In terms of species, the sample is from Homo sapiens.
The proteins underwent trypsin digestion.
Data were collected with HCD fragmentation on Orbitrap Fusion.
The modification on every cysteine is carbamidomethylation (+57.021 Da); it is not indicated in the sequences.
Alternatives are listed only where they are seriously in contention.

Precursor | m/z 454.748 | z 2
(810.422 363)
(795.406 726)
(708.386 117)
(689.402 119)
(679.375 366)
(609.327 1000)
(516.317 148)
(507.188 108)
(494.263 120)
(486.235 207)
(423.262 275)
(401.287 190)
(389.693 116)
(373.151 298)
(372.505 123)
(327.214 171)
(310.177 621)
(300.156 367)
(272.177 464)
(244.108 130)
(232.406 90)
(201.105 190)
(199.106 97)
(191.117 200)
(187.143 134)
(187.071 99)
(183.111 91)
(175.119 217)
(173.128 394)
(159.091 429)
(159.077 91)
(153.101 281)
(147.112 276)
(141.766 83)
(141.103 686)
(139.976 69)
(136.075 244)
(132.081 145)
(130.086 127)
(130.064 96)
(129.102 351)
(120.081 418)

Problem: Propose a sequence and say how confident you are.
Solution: IWGELYK
Confidence: confident

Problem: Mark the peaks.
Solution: 147.112: y1 | 310.177: y2 | 423.262: y3 | 609.327: y5 | 795.406: y6 | 486.235: b4 | 129.102: y1-H2O | 130.086: y1-NH3 | 389.693: y6-NH3++ | 272.177: a2 | 159.077: internal GE-CO | 187.071: internal GE | 244.108: internal WG | 300.156: internal GEL | 373.151: internal WGE | 136.075: Imm-Y | 159.091: Imm-W

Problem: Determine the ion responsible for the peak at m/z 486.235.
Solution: For m/z 486.235, the assignment is b4: the first 4 residues (IWGE), charge 1+.

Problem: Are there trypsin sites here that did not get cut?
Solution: None were missed.

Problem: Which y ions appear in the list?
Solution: y1, y2, y3, y5 and y6.